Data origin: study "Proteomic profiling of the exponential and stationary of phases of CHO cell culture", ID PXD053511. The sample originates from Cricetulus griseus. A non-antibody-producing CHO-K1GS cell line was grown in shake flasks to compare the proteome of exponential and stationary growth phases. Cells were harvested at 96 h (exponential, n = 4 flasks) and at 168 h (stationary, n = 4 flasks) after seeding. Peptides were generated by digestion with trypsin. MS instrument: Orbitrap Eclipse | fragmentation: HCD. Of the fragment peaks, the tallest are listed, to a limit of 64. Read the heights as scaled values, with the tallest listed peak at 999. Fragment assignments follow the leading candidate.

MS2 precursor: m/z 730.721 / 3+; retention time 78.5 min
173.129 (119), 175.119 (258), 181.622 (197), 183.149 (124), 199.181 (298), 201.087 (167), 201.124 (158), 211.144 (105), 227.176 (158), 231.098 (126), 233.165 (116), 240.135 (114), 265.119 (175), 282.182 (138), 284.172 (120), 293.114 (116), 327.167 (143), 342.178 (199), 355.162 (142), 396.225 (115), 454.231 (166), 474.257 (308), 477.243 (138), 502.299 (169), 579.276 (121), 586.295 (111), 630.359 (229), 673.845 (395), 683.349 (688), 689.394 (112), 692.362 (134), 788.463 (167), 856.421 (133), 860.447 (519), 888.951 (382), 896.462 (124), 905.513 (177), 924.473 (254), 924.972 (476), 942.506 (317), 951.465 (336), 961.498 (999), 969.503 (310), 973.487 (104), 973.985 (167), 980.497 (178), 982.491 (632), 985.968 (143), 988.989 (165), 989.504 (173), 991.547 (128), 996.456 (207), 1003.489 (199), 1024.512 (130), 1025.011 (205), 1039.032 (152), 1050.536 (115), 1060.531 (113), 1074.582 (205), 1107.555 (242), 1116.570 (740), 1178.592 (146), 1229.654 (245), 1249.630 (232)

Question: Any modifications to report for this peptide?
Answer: No, none.

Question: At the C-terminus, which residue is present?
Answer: Arginine (R)

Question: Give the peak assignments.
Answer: 175.119 = y1; 502.299 = y4; 630.359 = y5; 860.447 = y7; 961.498 = y8; 1074.582 = y9; 924.972 = y15^2; 982.491 = y16^2; 1039.032 = y17^2; 227.176 = b2; 856.421 = b7; 969.503 = b8; 1116.570 = b9; 1229.654 = b10; 973.487 = y16-H2O^2; 973.985 = y16-NH3^2; 199.181 = a2; 231.098 = internal TE

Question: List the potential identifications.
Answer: LLDDNRELFITETQEVVR
Certainty: very high, 99%